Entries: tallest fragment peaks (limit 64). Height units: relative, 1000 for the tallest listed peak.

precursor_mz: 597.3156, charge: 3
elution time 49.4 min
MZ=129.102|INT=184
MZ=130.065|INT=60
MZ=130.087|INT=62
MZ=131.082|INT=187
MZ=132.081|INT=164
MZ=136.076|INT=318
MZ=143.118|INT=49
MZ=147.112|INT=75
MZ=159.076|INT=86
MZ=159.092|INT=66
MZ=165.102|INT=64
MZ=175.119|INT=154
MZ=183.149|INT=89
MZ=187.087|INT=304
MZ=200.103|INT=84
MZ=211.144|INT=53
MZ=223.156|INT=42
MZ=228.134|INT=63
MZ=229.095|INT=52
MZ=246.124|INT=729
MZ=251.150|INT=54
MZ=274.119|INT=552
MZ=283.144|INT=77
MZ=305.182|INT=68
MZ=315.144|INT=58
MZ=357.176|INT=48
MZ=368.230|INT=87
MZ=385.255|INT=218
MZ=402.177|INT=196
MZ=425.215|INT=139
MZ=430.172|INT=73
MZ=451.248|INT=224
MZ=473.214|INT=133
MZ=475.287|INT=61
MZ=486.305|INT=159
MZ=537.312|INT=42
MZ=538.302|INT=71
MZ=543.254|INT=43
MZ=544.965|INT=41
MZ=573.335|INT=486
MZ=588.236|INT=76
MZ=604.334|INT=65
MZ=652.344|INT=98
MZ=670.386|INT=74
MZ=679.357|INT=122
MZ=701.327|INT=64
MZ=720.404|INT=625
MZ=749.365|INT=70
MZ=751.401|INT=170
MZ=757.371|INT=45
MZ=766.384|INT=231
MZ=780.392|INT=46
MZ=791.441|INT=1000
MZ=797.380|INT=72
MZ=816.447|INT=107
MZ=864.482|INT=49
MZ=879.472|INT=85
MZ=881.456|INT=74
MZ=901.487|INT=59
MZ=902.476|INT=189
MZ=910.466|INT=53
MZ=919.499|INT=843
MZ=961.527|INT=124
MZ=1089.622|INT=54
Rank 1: SAYEHIKPIFEAVSAK
Reliability: 0.90
PTMs: none
Molecular formula: C83H128N20O24
Monoisotopic mass: 1788.9410 Da
Cleavages seen: 11 of 15
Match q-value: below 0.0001
Neutral mass: 1788.925 Da
Residues the ladder does not order: S1-A2, Y3-E4, A12-V13, S14-A15
Peak labels: 147.112 (y1+), 305.182 (y3+), 475.287 (y5+), 604.334 (y6+), 751.401 (y7+), 864.482 (y8+), 961.527 (y9+), 1089.622 (y10+), 670.386 (y12++), 816.447 (y14++), 159.076 (b2+), 588.236 (b5+), 701.327 (b6+), 129.102 (y1-H2O+), 130.087 (y1-NH3+), 131.082 (a2+), 136.076 (imm(Y))

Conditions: This one is from Maribacter sp. MAR_2009_72. Experimental condition: strain: MAR_2009_72 (DSM 29384); material: cells; medium: HaHa_100V with 0.3 g/L casamino acids; treatment: galactose; dose: 2 g/L; time: harvest at OD600 0.25. The sample was digested using trypsin. Spectra from Q Exactive HF, fragmentation method HCD.